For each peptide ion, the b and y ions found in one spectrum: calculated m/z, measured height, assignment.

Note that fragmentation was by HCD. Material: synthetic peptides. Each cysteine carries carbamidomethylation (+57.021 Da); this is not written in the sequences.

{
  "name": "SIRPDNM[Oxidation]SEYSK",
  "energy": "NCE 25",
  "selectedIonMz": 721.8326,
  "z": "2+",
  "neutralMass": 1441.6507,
  "peakList": [[1046.457, 100, "b9"], [569.304, 85, "b5"], [1209.521, 70, "b10"], [234.145, 70, "y2"], [874.361, 66, "y7"], [397.208, 61, "y3"], [357.224, 45, "b3"], [147.113, 43, "y1"], [1086.441, 41, "y9"], [1296.552, 41, "b11"], [523.732, 21, "b9^2+"], [648.780, 19, "b11^2+"], [605.264, 16, "b10^2+"]]
}

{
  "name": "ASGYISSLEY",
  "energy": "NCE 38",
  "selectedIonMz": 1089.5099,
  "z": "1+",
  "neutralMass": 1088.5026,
  "peakList": [[379.161, 100, "b4"], [216.098, 50, "b3"], [159.076, 42, "b2"], [182.081, 22, "y1"], [492.245, 19, "b5"], [311.124, 9, "y2"], [579.277, 6, "b6"], [424.208, 3, "y3"], [666.309, 3, "b7"]]
}

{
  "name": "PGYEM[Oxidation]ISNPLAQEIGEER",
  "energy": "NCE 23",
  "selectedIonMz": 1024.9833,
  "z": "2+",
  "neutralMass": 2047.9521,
  "peakList": [[1141.585, 100, "y10"], [908.382, 57, "b8"], [490.226, 46, "y4"], [1342.660, 42, "y12"], [707.307, 36, "b6"], [931.448, 29, "y8"], [1255.628, 26, "y11"], [860.411, 26, "y7"], [794.339, 24, "b7"], [732.352, 22, "y6"], [304.162, 21, "y2"], [1118.519, 20, "b10"], [603.310, 18, "y5"], [447.187, 16, "b4"], [1189.556, 16, "b11"], [594.223, 14, "b5"], [1446.657, 14, "b13"], [175.119, 12, "y1"], [1559.741, 11, "b14"], [1317.614, 11, "b12"], [1455.744, 10, "y13"], [1602.779, 4, "y14"], [318.145, 4, "b3"], [1044.532, 4, "y9"], [433.204, 3, "y3"]]
}

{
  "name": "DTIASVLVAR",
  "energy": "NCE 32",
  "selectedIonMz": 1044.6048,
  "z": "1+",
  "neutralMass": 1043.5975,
  "peakList": [[929.578, 100, "y9"], [175.119, 38, "y1"], [700.388, 19, "b7"], [587.304, 18, "b6"], [401.203, 17, "b4"], [488.235, 15, "b5"], [330.166, 9, "b3"], [246.156, 8, "y2"], [799.456, 8, "b8"], [458.309, 6, "y4"], [557.377, 6, "y5"], [345.224, 5, "y3"], [644.409, 4, "y6"], [715.446, 4, "y7"], [828.530, 4, "y8"], [217.082, 2, "b2"], [870.493, 2, "b9"]]
}

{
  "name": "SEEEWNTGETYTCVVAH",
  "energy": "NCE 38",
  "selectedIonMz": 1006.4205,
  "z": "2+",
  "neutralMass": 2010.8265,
  "peakList": [[217.082, 100, "b2"], [156.077, 90, "y1"], [227.114, 59, "y2"], [346.124, 48, "b3"], [326.182, 31, "y3"], [475.167, 18, "b4"], [686.329, 12, "y6"], [585.281, 11, "y5"], [425.251, 11, "y4"], [661.246, 7, "b5"], [849.392, 7, "y7"], [950.440, 6, "y8"], [1136.504, 5, "y10"], [775.289, 4, "b6"], [1237.552, 2, "y11"], [876.337, 2, "b7"], [1351.595, 1, "y12"]]
}

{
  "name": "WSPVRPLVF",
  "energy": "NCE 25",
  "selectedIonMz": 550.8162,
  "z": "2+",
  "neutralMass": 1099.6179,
  "peakList": [[827.514, 100, "y7"], [414.261, 98, "y7^2+"], [274.119, 39, "b2"], [166.086, 24, "y1"], [914.546, 16, "y8"], [468.277, 9, "b8^2+"], [935.546, 9, "b8"], [265.155, 5, "y2"], [631.393, 5, "y5"], [836.478, 4, "b7"], [475.292, 4, "y4"], [730.461, 4, "y6"], [626.341, 4, "b5"], [457.777, 3, "y8^2+"], [418.742, 1, "b7^2+"], [470.240, 1, "b4"]]
}

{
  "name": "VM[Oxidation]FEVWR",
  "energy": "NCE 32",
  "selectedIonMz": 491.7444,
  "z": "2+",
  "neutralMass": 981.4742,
  "peakList": [[736.378, 100, "y5"], [589.309, 21, "y4"], [460.267, 18, "y3"], [175.119, 18, "y1"], [247.111, 15, "b2"], [883.413, 13, "y6"], [361.198, 9, "y2"], [442.210, 6, "y6^2+"], [394.180, 3, "b3"], [523.222, 1, "b4"], [808.370, 1, "b6"]]
}

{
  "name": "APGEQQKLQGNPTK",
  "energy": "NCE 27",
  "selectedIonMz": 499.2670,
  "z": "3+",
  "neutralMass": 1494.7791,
  "peakList": [[664.352, 100, "y12^2+"], [712.878, 34, "y13^2+"], [169.097, 18, "b2"], [516.278, 12, "y5"], [644.336, 11, "y6"], [571.320, 9, "y10^2+"], [345.213, 9, "y3"], [147.113, 9, "y1"], [757.420, 7, "y7"], [635.841, 7, "y11^2+"], [507.291, 4, "y9^2+"], [355.161, 4, "b4"], [443.261, 4, "y8^2+"], [379.214, 4, "y7^2+"], [426.732, 4, "b8^2+"], [675.344, 3, "b13^2+"], [576.294, 3, "b11^2+"], [739.373, 3, "b7"], [226.119, 2, "b3"], [611.278, 2, "b6"], [490.762, 2, "b9^2+"], [483.220, 2, "b5"], [885.515, 2, "y8"], [248.160, 1, "y2"], [459.256, 1, "y4"], [370.190, 1, "b7^2+"], [322.672, 1, "y6^2+"], [624.820, 1, "b12^2+"], [1013.574, 1, "y9"], [519.272, 1, "b10^2+"], [1151.580, 1, "b11"], [1141.632, 1, "y10"], [1037.537, 1, "b10"]]
}

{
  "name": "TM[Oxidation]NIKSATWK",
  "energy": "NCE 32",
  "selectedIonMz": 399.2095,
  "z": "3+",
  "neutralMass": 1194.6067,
  "peakList": [[592.309, 100, "y5"], [147.113, 62, "y1"], [333.192, 58, "y2"], [720.404, 51, "y6"], [249.090, 49, "b2"], [434.240, 43, "y3"], [363.133, 36, "b3"], [505.277, 30, "y4"], [547.787, 21, "y9^2+"], [474.269, 21, "y8^2+"], [360.706, 11, "y6^2+"], [833.488, 9, "y7"], [476.217, 8, "b4"], [417.248, 8, "y7^2+"], [762.381, 4, "b7"], [296.658, 3, "y5^2+"], [947.531, 2, "y8"], [217.624, 2, "y3^2+"], [691.344, 1, "b6"], [604.312, 1, "b5"], [381.694, 1, "b7^2+"]]
}

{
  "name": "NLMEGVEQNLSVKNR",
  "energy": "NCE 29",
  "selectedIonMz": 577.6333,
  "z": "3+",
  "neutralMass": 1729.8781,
  "peakList": [[752.383, 100, "y13^2+"], [622.341, 53, "y11^2+"], [686.863, 46, "y12^2+"], [228.134, 30, "b2"], [175.119, 20, "y1"], [830.484, 19, "y7"], [603.357, 18, "y5"], [544.296, 17, "y9^2+"], [359.175, 16, "b3"], [1087.585, 15, "y9"], [958.543, 8, "y8"], [808.925, 7, "y14^2+"], [289.162, 5, "y2"], [417.257, 5, "y3"]]
}

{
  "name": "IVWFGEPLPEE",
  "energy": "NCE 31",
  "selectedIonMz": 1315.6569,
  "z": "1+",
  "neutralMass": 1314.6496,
  "peakList": [[374.156, 100, "y3"], [584.293, 22, "y5"], [399.239, 12, "b3"], [732.372, 6, "b6"], [546.307, 6, "b4"], [487.240, 4, "y4"], [829.424, 3, "b7"], [213.160, 3, "b2"], [603.329, 3, "b5"], [942.508, 3, "b8"], [277.103, 2, "y2"], [713.335, 1, "y6"], [1103.504, 1, "y9"], [770.357, 1, "y7"], [917.425, 1, "y8"], [148.060, 1, "y1"], [1168.604, 1, "b10"]]
}

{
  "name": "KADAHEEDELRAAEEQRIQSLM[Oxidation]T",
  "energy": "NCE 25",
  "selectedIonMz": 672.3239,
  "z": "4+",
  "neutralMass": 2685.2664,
  "peakList": [[807.398, 100, "b21^3+"], [856.410, 49, "b22^3+"], [769.703, 35, "b20^3+"], [267.101, 19, "y2"], [120.066, 17, "y1"], [740.693, 15, "b19^3+"], [847.884, 5, "b15^2+"], [853.398, 3, "y22^3+"], [660.312, 3, "b17^3+"], [647.805, 3, "b11^2+"], [829.719, 2, "y21^3+"], [315.166, 2, "b3"], [523.262, 2, "b5"], [698.007, 2, "b18^3+"], [380.185, 1, "y3"], [326.656, 1, "b6^2+"]]
}